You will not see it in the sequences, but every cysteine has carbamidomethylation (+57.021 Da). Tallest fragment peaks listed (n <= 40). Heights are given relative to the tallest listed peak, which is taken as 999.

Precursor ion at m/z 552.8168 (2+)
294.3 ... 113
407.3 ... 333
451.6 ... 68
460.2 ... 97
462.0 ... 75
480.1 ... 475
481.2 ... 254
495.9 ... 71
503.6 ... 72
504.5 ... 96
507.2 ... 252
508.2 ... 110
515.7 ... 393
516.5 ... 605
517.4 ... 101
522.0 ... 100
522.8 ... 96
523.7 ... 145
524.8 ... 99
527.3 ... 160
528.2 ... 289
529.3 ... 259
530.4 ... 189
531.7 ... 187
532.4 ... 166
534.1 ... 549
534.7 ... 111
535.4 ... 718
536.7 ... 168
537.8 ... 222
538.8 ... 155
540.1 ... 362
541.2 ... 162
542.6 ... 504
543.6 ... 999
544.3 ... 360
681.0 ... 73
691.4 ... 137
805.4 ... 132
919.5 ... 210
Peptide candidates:
1. NANNGNLLLR[Label:13C(6)] (0.99)
Molecular formula: C39[13C]6H79N17O15; Calculated mass: 1103.6143 Da; Intensity explained: 23%; Bond coverage: 6 of 9; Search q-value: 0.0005; Source protein: Lupus La protein homolog (Ssb, P32067); Organism: Mus musculus; Measured neutral mass: 1103.619 Da; Order taken from the database: G5-L7, L9-R10
Fragment annotation: y2 at 294.3, y3 at 407.3, y6 at 691.4, y7 at 805.4, y8 at 919.5, y8++ at 460.2, y9++ at 495.9, y4-NH3 at 503.6, b7-NH3 at 681.0, precursor-H2O++ at 543.6

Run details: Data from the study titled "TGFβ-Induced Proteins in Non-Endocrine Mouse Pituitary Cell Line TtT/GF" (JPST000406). The sample is from Mus musculus. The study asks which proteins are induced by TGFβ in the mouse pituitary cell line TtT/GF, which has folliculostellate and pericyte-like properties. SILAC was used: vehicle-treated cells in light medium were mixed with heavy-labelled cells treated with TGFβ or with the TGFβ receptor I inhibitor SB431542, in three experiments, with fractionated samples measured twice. Experimental condition: strain: TtT/GF; material: cultured cells; silac mix: vehicle (light) and SB431542 TGFβ receptor I inhibitor (heavy); fraction: fraction 19. Enzyme used for proteolysis: trypsin. Acquisition was done on LTQ Orbitrap. Fragments were measured at unit resolution, so match them within 0.5 m/z.